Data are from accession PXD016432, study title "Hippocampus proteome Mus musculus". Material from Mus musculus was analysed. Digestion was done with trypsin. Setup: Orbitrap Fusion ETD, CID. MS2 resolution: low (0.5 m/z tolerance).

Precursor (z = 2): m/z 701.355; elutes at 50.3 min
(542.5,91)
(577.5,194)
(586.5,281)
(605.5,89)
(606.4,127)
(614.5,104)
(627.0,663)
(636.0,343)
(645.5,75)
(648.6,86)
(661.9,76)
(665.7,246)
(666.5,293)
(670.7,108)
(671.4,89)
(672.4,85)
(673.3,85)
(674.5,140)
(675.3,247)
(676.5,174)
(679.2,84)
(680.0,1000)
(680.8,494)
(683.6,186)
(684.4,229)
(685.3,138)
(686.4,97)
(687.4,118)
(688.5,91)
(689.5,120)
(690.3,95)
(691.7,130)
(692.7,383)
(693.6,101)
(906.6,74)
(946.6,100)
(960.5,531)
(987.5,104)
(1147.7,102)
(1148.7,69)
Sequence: (carb)-FAGHNFRNPSVL
Estimated probability: 80%
Observed mass: 1400.695 Da
Matched peaks: 692.7 -> precursor-H2O++ | 636.0 -> b11++ | 606.4 -> y11++ | 987.5 -> b8+ | 946.6 -> y8+